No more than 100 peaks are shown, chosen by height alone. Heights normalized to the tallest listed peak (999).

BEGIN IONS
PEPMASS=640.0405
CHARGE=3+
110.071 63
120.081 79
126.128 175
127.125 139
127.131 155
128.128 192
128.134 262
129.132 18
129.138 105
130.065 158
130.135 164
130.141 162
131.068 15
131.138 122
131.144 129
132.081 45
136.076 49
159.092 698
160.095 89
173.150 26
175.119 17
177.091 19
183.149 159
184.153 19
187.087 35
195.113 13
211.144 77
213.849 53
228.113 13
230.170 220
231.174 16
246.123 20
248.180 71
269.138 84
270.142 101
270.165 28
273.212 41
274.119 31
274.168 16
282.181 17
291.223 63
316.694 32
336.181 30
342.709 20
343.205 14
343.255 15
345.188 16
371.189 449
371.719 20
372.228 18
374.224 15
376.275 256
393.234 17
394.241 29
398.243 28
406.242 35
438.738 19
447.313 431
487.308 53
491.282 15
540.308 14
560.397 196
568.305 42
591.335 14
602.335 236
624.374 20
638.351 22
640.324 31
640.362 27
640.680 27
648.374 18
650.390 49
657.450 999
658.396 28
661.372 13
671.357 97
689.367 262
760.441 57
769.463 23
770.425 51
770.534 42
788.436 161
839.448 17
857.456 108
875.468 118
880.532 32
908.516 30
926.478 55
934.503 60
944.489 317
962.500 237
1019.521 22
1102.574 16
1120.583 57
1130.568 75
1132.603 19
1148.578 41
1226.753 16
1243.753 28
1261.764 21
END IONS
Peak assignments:
  376.28 y1
  447.31 y2
  560.40 y3
  657.45 y4
  770.53 y5
  374.22 b2
  487.31 b3
  602.34 b4
  689.37 b5
  788.44 b6
  875.47 b7
  962.50 b8
  1148.58 b9
  671.36 b5-H2O
  770.43 b6-H2O
  857.46 b7-H2O
  944.49 b8-H2O
  1130.57 b9-H2O
  661.37 a5
  760.44 a6
  934.50 a8
  1120.58 a9
  183.15 int. LP-CO
  211.14 int. LP
  246.12 int. SW-CO
  274.12 int. SW
  282.18 int. PLA
  159.09 immonium W
  230.17 whole tag
  126.13 tag reporter
  127.13 tag reporter
  127.13 tag reporter
  128.13 tag reporter
  128.13 tag reporter
  129.13 tag reporter
  129.14 tag reporter
  130.14 tag reporter
  130.14 tag reporter
  131.14 tag reporter
  131.14 tag reporter
  160.10 immonium W 13C
  184.15 int. LP-CO 13C
  231.17 whole tag 13C
Proposed peptides: {"[+229.1629]-SGLDSVSSWLPLAK[+229.1629]": "99%"}
Modifications: a TMT 6/10/11-plex tag on the N-terminus and a TMT 6/10/11-plex tag on K14; Elemental formula: C82[13C]8H146N18[15N]2O25; Theoretical neutral mass: 1917.0977 Da; Precursor mass error: +1.0 ppm; Cleavages seen: 12 of 13; Protein match: Alpha- and gamma-adaptin-binding protein p34 (AAGAB, Q6PD74); Residues: 90-103; Observed mass: 1917.100 Da; Order taken from the database: S1-G2

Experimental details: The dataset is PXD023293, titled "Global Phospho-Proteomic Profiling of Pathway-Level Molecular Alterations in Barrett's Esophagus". Sample from Homo sapiens. Conditions of this sample: material: esophageal biopsy; multiplexed: Barrett's esophagus, paired adjacent normal and non-Barrett's control biopsies. For digestion, trypsin was used. MS/MS acquired on Q Exactive HF-X. Peaks come from MaxQuant's processed lists, in which most multiply charged fragments are given as 1+.